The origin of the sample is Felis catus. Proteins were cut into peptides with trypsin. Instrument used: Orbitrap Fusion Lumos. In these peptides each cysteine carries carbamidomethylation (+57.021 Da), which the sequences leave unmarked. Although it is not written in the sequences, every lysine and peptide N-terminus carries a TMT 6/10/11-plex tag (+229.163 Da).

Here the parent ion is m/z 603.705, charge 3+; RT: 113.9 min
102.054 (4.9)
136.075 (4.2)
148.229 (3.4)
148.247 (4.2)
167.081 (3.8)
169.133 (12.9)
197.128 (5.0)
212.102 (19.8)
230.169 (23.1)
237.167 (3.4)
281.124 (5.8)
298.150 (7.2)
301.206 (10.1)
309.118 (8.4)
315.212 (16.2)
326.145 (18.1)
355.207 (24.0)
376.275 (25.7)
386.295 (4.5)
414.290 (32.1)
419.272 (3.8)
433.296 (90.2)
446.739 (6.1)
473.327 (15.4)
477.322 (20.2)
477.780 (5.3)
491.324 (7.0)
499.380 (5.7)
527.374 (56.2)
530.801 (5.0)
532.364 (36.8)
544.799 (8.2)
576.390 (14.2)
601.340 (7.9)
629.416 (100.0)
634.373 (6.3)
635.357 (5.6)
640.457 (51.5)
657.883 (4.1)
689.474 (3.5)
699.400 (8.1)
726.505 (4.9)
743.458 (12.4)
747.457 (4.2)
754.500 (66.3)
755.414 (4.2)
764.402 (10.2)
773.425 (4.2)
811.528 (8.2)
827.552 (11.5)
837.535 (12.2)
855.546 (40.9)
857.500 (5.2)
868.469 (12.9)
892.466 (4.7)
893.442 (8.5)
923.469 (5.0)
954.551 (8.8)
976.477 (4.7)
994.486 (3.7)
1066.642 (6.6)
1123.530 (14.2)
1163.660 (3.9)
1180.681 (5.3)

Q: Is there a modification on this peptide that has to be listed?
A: None.

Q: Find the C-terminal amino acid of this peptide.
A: Residue: lysine (K).

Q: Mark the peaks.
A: 376.275 -> y1 +K, 433.296 -> y2 +G, 532.364 -> y3 +V, 629.416 -> y4 +P, 315.212 -> y4^2, 743.458 -> y5 +N, 857.500 -> y6 +N, 954.551 -> y7 +P, 477.780 -> y7^2, 301.206 -> b1 +A, 414.290 -> b2 +L, 527.374 -> b3 +I, 640.457 -> b4 +L, 754.500 -> b5 +N, 855.546 -> b6 +T, 1066.642 -> b8 +PN, 1180.681 -> b9 +N, 837.535 -> b6-H2O, 1163.660 -> b9-NH3, 386.295 -> a2, 499.380 -> a3, 726.505 -> a5, 827.552 -> a6, 169.133 -> int. PV-CO, 197.128 -> int. PV, 212.102 -> int. PN, 326.145 -> int. PNN, 230.169 -> cleaved tag

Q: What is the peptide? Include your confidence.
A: ALILNTPNNPVGK
How sure: confident, 99%
Probable co-eluting peptide: YELEETEIVTK, 3+, precursor 604.67. Ions: 477.322 -> y2, 576.390 -> y3, 635.357 -> b3, 689.474 -> y4, 764.402 -> b4, 893.442 -> b5, 994.486 -> b6, 1123.530 -> b7